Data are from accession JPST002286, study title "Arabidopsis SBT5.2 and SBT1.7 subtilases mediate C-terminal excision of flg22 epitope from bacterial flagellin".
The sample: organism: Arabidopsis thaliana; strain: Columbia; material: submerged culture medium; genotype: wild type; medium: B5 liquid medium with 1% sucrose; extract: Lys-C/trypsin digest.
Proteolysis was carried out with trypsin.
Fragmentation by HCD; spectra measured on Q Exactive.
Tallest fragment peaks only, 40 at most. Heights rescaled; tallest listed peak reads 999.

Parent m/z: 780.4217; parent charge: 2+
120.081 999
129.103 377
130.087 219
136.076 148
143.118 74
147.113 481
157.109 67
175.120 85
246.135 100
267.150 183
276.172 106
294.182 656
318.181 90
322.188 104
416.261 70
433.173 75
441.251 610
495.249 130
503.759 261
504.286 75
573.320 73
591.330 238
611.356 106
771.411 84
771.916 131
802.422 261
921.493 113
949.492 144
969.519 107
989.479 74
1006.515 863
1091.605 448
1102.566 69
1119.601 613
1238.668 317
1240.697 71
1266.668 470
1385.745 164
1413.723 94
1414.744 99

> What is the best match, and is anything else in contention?
RFSLSPNFGIFFK [99%]

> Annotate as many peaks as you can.
147.11	y1
294.18	y2
441.25	y3
611.36	y5
969.52	y8
591.33	b5
802.42	b7
949.49	b8
1006.52	b9
503.76	b9 2+
1119.60	b10
1266.67	b11
1413.72	b12
129.10	y1-H2O
130.09	y1-NH3
276.17	y2-H2O
1238.67	y11-H2O
1385.75	y12-H2O
573.32	b5-H2O
989.48	b9-NH3
495.25	b9-NH3 2+
1102.57	b10-NH3
921.49	a8
1091.61	a10
771.41	precursor-H2O 2+
771.92	precursor-NH3 2+
318.18	int(FGI)
120.08	imm(F)

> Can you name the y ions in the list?
y1, y2, y3, y5 and y8.